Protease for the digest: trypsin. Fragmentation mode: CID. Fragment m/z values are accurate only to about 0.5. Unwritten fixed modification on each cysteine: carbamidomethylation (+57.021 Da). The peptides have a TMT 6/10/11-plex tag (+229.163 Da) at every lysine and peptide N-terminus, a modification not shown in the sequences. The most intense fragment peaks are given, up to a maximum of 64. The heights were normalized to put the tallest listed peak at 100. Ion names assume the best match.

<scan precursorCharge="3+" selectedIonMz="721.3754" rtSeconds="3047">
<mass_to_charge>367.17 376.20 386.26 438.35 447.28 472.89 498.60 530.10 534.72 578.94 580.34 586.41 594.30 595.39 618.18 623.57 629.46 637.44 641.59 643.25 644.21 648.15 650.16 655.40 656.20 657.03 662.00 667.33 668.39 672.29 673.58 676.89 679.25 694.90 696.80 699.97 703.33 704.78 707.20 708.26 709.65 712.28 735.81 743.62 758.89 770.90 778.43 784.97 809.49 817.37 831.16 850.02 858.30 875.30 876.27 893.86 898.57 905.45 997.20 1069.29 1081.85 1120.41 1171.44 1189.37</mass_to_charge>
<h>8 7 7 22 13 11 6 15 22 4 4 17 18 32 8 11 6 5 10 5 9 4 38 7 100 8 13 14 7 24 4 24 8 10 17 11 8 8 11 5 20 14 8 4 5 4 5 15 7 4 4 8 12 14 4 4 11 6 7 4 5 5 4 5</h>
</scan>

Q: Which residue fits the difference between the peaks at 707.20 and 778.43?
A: For a gap of 71.23, the match is alanine (A), with residue mass 71.04.

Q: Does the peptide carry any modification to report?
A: Yes. Reportable: phosphorylation on S10 and oxidation on M14.

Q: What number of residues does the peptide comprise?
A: 16 residues in total.

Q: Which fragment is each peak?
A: 367.17 (b1); 376.20 (y1); 438.35 (y6++); 447.28 (y2); 472.89 (y7-H3PO4++); 578.94 (y8++); 580.34 (y9-H3PO4++); 594.30 (y3); 595.39 (b10-H3PO4++); 618.18 (b4); 629.46 (y9++); 644.21 (b10++ or b11-H3PO4++); 676.89 (y10-H2O++); 679.25 (b12-H3PO4++); 707.20 (y4); 708.26 (y4 isotope); 735.81 (b13-H3PO4++); 778.43 (y5); 784.97 (b13++); 809.49 (b14-H3PO4++); 858.30 (b14++ or y6-NH3); 875.30 (y6); 876.27 (y6 isotope); 893.86 (b15++); 898.57 (y15++); 905.45 (b7); 1120.41 (b9); 1189.37 (b10-H3PO4)

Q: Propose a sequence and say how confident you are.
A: HPPGSSITNS(+79.97)PALM(+15.99)AK, 0.98

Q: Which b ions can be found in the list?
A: b1, b4, b7, b9, b13 and b15.

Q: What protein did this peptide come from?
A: DENN domain-containing protein 4C (Dennd4c, A6H8H2), residues 731 to 746.

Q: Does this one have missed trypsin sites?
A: Zero.

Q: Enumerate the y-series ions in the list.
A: y1, y2, y3, y4, y5, y6, y8, y9 and y15.